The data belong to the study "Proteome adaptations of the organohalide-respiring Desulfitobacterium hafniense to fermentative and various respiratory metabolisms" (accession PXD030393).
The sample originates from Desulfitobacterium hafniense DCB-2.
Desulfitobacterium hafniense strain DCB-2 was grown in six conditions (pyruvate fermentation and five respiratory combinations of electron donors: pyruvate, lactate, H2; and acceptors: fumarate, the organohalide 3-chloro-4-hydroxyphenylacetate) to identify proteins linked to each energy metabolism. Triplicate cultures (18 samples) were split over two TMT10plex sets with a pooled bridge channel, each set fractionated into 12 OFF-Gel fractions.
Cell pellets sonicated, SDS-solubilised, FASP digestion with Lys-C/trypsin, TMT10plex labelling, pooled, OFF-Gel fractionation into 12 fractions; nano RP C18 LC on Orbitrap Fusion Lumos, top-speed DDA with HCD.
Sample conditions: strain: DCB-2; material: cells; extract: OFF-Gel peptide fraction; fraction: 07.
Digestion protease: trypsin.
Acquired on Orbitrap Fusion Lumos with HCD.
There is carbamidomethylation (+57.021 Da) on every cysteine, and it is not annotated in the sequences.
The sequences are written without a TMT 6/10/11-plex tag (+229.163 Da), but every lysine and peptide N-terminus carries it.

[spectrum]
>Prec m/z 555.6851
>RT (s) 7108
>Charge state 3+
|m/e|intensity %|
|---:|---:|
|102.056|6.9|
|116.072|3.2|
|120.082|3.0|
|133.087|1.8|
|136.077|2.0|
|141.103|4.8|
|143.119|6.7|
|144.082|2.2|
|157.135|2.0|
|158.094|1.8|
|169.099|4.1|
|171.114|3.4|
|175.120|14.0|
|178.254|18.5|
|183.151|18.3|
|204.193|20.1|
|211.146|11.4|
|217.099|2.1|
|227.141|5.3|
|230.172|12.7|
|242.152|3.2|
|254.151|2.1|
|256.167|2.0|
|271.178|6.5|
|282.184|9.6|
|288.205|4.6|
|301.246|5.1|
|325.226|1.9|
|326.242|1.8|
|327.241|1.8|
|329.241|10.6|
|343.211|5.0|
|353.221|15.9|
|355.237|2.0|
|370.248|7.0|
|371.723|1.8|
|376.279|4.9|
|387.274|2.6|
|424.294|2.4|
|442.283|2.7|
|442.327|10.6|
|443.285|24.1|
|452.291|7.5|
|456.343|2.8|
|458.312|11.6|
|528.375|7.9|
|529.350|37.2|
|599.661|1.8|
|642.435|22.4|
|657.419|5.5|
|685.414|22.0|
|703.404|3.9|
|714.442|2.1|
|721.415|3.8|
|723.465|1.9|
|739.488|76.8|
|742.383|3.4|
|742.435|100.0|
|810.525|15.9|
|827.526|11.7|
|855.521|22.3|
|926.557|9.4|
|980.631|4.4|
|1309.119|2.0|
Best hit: VNLEGIAPLAAVIR
Estimated confidence: 99%
Modified residues: only the fixed ones; Chemical formula: C73[13C]4H134N19[15N]O20; Error: +8.8 ppm; Intensity explained: 82%; Protein: FAD dependent oxidoreductase (Dhaf_3145, B8G1B5); Protein positions: 282-295; Species: Desulfitobacterium hafniense; Observed mass: 1664.033 Da
Assigned peaks:
* 175.12 = y1
* 288.21 = y2
* 387.27 = y3
* 458.31 = y4
* 529.35 = y5
* 642.44 = y6
* 739.49 = y7
* 370.25 = y7(2+)
* 810.53 = y8
* 980.63 = y10
* 329.24 = b1
* 443.29 = b2
* 685.41 = b4
* 742.44 = b5
* 855.52 = b6
* 926.56 = b7
* 158.09 = y1-NH3
* 271.18 = y2-NH3
* 301.25 = a1
* 528.38 = a3
* 657.42 = a4
* 714.44 = a5
* 827.53 = a6
* 141.10 = internal AP-CO
* 143.12 = internal GI-CO
* 169.10 = internal AP
* 171.11 = internal GI
* 183.15 = internal PL-CO
* 211.15 = internal PL
* 242.15 = internal GIA
* 256.17 = internal LAA
* 282.18 = internal IAP
* 353.22 = internal APLA
* 355.24 = internal LAAV
* 452.29 = internal PLAAV
* 102.06 = imm E
* 230.17 = cleaved tag